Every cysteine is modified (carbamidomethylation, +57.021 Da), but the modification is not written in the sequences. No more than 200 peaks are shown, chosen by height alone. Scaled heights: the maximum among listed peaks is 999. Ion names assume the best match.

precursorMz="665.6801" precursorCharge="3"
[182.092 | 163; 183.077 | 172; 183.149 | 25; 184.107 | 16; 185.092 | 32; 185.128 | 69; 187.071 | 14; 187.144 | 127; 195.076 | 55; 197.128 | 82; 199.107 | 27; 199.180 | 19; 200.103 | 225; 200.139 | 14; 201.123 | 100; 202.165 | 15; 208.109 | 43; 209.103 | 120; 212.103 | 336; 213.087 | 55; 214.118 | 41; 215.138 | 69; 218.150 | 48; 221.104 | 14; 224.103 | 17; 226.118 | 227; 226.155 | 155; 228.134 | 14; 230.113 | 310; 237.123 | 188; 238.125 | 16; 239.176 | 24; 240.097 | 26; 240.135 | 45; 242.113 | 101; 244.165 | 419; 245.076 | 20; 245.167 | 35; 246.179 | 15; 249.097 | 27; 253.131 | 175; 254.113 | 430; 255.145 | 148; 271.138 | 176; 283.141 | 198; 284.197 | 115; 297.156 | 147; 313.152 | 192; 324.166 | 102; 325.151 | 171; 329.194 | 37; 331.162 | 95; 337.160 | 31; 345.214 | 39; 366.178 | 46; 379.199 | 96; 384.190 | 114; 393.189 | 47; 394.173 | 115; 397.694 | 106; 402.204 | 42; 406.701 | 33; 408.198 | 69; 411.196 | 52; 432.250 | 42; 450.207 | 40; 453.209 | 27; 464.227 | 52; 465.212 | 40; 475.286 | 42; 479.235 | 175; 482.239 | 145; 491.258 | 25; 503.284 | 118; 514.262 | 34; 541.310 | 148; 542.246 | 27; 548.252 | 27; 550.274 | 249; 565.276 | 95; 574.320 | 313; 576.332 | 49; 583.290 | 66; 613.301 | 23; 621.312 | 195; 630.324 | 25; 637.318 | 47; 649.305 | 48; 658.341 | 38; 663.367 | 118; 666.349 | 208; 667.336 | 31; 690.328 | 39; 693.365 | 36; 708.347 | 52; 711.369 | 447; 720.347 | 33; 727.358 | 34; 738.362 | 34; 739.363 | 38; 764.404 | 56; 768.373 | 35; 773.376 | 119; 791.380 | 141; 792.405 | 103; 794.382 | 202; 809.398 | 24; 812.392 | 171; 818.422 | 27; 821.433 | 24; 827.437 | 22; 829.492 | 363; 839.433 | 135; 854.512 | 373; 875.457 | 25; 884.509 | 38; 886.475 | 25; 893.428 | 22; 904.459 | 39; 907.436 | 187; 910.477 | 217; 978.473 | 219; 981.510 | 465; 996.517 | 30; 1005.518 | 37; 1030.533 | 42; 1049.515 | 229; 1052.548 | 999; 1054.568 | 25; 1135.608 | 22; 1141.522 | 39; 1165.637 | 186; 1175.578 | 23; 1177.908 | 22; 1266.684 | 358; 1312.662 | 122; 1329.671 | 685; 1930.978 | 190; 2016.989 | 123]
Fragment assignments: 244.165 y2+ +PK, 345.214 y3+ +T, 432.250 y4+ +S, 503.284 y5+ +A, 574.320 y6+ +A, 711.369 y7+ +H, 839.433 y8+ +Q, 910.477 y9+ +A, 981.510 y10+ +A, 491.258 y10++, 1052.548 y11+ +A, 1165.637 y12+ +I, 1266.684 y13+ +T, 827.437 y17++, 200.103 b2+ +QA, 271.138 b3+ +A, 226.155 y2-H2O+, 693.365 y7-H2O+, 821.433 y8-H2O+, 818.422 y17-H2O++, 182.092 b2-H2O+, 183.077 b2-NH3+, 253.131 b3-H2O+, 254.113 b3-NH3+, 324.166 b4-H2O+, 325.151 b4-NH3+, 411.196 b5-H2O+, 482.239 b6-H2O+, 583.290 b7-H2O+, 812.392 b9-H2O+, 996.517 b11-H2O+, 738.362 b16-NH3++, 185.128 internal IA, 187.144 internal TI-CO, 197.128 internal TI-H2O, 199.107 internal TP, 209.103 internal HA, 212.103 internal TQ-H2O, 214.118 internal AAA, 215.138 internal TI, 230.113 internal TQ, 313.152 internal TQT-H2O, 331.162 internal TQT, 337.160 internal AQH, 408.198 internal AAQH, 245.167 y2+ isotope
Best match: QAAASATQTIAAAQHAASTPK (99%)
Theoretical neutral mass: 1994.0181 Da; Precursor error: +0.2 ppm; Cleavages seen: 15 of 20; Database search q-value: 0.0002; Protein: Talin-1 (TLN1, Q9Y490); Species: Homo sapiens; Measured neutral mass: 1994.018 Da

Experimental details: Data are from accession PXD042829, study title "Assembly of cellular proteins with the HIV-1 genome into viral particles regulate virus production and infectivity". In terms of species, the sample is from Homo sapiens. Sample conditions: strain: SupT1; material: Flag immunoprecipitate from cell lysate. Peptides were produced with trypsin as the protease. Spectra were acquired on Q Exactive. Fragment peaks have been charge-reduced to 1+ wherever their charge could be determined.